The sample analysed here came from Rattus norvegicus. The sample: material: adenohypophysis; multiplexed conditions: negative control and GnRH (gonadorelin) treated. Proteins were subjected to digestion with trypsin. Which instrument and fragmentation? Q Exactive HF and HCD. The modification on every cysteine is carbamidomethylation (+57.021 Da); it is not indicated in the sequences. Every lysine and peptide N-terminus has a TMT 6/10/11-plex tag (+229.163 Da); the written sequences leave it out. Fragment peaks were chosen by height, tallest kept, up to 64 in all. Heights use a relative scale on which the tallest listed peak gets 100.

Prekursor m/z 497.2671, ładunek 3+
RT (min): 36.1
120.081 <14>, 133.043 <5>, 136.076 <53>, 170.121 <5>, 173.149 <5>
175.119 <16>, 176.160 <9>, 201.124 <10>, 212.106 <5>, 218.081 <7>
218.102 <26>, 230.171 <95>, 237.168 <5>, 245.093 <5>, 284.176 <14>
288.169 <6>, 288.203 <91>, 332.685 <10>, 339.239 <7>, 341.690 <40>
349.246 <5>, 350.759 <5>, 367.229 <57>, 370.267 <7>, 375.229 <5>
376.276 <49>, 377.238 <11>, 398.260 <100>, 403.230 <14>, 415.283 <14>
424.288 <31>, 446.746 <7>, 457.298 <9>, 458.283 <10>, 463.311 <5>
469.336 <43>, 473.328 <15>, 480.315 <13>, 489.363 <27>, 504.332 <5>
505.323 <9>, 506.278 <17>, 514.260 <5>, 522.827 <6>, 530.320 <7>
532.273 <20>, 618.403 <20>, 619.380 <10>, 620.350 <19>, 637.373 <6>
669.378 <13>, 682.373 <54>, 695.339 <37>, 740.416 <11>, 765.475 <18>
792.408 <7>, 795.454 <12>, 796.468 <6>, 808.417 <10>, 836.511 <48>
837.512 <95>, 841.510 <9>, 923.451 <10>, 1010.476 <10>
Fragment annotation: 175.119 -> y1, 288.203 -> y2, 403.230 -> y3, 532.273 -> y4, 695.339 -> y5, 808.417 -> y6, 923.451 -> y7, 1010.476 -> y8, 367.229 -> b1, 480.315 -> b2, 284.176 -> b3^2+, 682.373 -> b4, 341.690 -> b4^2+, 795.454 -> b5, 514.260 -> y4-H2O, 332.685 -> b4-H2O^2+, 136.076 -> Y immonium, 230.171 -> cleaved tag
Proposed peptide: HISDLYEDLR [99%]
Error: +1.3 ppm | Share of listed intensity explained: 43% | Cleavages seen: 9 of 9 | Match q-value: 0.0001 | Measured neutral mass: 1488.779 Da | Residues whose order the peaks leave open: none